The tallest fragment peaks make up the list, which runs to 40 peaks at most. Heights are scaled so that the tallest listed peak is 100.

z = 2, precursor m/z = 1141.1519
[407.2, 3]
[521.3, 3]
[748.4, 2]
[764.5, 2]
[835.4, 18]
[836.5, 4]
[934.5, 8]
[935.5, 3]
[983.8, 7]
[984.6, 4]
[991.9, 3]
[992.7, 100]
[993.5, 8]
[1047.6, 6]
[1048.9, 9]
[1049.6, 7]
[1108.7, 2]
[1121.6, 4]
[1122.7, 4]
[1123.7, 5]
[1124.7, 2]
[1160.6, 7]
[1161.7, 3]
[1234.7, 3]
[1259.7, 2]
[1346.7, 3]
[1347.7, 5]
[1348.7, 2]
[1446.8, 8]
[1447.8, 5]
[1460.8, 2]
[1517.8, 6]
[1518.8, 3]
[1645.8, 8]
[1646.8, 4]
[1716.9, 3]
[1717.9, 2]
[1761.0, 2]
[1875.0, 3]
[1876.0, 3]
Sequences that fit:
  IAIPGLAGAGNSVLLVSNLNPER[Label:13C(6)] - near certain, 99%
Modifications: a heavy SILAC label on R23
Precursor error: -0.2 ppm
Share of listed intensity explained: 84%
Bond coverage: 15 of 22
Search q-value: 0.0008
Protein: Polypyrimidine tract-binding protein 1 (PTBP1, P26599)
Position in protein: 352-374
Taxon: Homo sapiens
Precursor neutral mass: 2280.289 Da
Residues the ladder does not order: I1-A2, P4-L6, G8-A9, N18-L19, P21-R23
Ions assigned:
m/z 407.2: y3
m/z 521.3: y4
m/z 748.4: y6
m/z 764.5: b9
m/z 835.4: y7
m/z 836.5: y7 isotope
m/z 934.5: y8
m/z 992.7: y20++
m/z 1047.6: y9
m/z 1048.9: y21++
m/z 1121.6: b13
m/z 1160.6: y10
m/z 1161.7: y10 isotope
m/z 1234.7: b14
m/z 1259.7: y11
m/z 1346.7: y12
m/z 1347.7: b15
m/z 1348.7: b15 isotope
m/z 1446.8: b16
m/z 1447.8: b16 isotope
m/z 1460.8: y13
m/z 1517.8: y14
m/z 1518.8: y14 isotope
m/z 1645.8: y16
m/z 1646.8: y16 isotope
m/z 1716.9: y17
m/z 1717.9: y17 isotope
m/z 1761.0: b19
m/z 1875.0: b20
m/z 1876.0: b20 isotope

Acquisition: The sample was taken from Homo sapiens. Recorded for this sample: strain: 293T; material: cell lysate; extract: streptavidin affinity purification. The digest was prepared with trypsin. Measured on LTQ Orbitrap Velos. Fragment masses are of low resolution, good to about 0.5 m/z.